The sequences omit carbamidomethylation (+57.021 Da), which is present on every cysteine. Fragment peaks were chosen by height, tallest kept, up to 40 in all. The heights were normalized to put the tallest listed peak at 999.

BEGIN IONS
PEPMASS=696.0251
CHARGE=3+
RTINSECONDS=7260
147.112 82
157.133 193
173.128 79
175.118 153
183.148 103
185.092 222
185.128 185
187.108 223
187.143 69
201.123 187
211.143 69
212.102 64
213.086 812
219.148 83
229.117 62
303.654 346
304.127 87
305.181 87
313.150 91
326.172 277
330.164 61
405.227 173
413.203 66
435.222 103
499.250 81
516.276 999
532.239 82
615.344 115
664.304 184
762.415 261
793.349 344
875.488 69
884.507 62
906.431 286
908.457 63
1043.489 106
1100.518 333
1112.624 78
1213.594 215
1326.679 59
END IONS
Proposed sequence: IPDISSFLLGHIEGSDMVR (99%)
Mods: none | Molecular formula: C92H148N24O29S | Calculated mass: 2085.0565 Da | Precursor mass error: -1.4 ppm | Cleavages seen: 11 of 18 | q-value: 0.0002 | Organism: Homo sapiens | Order not shown by the fragments: I1-P2, I4-F7, G14-D16, M17-V18
Identified fragments:
- y1, 175.118
- a2, 183.148
- b2, 211.143
- b3, 326.172
- y3, 405.227
- internal PDIS, 413.203
- internal ISSF, 435.222
- y6, 664.304
- y7, 793.349
- y8, 906.431
- y9, 1043.489
- y10, 1100.518
- y11, 1213.594
- y12, 1326.679

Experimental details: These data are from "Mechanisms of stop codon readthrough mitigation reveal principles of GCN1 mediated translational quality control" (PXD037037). Species listed for the study: Caenorhabditis elegans and Homo sapiens. The proteins were cleaved with trypsin. MS/MS on Q Exactive HF, fragmentation by HCD.